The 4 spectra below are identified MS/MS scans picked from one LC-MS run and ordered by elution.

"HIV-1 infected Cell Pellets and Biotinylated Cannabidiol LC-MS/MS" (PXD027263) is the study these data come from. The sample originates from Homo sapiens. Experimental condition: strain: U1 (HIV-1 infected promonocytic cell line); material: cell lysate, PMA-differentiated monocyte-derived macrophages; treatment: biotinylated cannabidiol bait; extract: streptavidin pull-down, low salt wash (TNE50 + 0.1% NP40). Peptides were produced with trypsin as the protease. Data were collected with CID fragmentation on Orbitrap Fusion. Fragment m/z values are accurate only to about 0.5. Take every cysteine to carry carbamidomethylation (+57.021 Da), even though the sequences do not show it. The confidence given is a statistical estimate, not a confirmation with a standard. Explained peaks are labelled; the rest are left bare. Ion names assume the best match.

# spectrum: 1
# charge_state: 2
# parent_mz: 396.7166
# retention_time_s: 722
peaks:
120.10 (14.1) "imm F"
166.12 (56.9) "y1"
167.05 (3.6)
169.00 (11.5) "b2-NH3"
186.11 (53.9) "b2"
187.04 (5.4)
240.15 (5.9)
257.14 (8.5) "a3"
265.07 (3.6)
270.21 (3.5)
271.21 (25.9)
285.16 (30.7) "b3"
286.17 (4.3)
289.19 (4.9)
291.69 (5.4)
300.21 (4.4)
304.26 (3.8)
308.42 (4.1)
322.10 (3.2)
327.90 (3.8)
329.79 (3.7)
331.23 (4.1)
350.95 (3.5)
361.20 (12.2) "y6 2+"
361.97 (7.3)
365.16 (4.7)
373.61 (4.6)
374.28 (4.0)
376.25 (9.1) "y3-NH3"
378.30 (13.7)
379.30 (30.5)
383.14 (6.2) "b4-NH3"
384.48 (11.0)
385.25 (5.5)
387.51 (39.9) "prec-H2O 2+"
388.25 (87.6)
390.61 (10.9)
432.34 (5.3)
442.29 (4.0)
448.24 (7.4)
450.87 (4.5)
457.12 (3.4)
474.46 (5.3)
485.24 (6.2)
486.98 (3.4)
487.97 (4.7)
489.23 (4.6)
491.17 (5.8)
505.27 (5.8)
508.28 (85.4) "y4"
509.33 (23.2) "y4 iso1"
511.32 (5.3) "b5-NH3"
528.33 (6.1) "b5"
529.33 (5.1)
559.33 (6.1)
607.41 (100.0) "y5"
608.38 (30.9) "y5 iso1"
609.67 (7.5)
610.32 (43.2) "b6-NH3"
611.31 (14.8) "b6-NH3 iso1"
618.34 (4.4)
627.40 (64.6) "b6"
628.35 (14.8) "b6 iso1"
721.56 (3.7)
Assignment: ANVDKVF [0.95]

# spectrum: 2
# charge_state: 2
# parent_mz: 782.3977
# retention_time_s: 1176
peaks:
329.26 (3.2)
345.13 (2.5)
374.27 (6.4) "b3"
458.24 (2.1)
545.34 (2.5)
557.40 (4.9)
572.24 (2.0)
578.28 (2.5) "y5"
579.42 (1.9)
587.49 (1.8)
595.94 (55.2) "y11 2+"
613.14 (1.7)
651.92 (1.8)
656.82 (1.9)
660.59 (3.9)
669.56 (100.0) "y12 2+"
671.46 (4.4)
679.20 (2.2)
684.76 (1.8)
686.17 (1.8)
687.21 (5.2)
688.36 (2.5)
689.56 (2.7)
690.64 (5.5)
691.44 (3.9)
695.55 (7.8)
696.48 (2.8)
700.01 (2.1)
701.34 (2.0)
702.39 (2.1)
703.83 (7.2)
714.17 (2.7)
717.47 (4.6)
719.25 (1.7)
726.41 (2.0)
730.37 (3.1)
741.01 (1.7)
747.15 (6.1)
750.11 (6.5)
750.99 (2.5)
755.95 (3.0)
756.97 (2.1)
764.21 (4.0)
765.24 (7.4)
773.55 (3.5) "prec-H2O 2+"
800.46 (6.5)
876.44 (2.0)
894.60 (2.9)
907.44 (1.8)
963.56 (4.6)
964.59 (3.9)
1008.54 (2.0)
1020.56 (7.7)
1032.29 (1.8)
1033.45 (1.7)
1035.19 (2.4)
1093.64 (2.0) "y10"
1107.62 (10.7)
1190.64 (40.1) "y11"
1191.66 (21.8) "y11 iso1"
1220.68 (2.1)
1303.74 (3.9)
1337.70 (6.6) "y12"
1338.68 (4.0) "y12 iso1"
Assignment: LIFPEGTDLTENSK [0.99]

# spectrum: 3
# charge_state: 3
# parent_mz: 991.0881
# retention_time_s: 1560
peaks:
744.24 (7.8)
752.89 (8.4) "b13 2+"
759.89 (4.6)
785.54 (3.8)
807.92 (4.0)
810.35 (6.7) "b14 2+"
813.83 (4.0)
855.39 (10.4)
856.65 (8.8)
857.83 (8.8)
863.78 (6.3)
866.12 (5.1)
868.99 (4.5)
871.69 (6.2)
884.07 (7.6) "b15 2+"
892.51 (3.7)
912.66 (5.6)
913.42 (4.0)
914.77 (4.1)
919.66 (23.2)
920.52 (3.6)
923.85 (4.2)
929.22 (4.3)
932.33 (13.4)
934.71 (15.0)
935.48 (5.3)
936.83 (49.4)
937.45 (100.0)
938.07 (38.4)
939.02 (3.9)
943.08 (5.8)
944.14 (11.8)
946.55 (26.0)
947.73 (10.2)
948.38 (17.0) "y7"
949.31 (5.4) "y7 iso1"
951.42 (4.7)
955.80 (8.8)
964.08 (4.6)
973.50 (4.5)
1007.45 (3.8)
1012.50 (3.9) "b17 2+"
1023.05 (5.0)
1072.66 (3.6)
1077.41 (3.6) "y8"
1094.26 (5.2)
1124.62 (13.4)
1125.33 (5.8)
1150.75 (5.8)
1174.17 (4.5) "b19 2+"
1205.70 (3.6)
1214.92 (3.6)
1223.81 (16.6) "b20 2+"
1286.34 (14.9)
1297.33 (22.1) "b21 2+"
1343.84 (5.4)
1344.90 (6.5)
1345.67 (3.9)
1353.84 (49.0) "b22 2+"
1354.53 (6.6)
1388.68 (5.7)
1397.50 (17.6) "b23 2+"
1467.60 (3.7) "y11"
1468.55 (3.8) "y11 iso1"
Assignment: LM(+15.99)SNLDSNRDNEVDFQEYCVFLSC [0.90]

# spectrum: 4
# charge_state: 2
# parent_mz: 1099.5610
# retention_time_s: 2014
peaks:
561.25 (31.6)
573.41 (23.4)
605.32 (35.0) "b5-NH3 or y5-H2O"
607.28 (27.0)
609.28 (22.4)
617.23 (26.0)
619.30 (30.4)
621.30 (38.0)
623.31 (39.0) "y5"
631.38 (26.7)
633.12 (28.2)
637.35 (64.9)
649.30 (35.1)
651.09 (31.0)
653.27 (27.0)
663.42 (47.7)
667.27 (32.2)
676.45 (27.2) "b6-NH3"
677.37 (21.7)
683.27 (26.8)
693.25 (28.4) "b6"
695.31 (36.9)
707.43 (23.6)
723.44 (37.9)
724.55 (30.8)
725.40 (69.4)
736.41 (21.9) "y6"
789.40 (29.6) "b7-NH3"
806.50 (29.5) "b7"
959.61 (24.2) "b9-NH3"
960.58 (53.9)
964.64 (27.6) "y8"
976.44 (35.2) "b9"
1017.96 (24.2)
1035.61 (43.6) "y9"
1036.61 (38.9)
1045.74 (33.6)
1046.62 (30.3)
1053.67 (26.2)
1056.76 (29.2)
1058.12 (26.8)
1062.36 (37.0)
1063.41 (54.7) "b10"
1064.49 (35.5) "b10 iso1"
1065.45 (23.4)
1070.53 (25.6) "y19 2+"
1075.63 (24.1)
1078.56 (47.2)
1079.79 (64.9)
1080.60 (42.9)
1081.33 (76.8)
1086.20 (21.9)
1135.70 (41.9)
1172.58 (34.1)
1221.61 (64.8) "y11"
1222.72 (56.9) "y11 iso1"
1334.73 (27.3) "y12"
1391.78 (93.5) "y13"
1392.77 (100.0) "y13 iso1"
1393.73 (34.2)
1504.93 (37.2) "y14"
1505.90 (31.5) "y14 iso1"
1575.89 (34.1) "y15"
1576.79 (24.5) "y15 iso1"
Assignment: GYTNWAIGLSVADLIESM(+15.99)LK picked at isotope +1 [0.85] or anything else [0.15]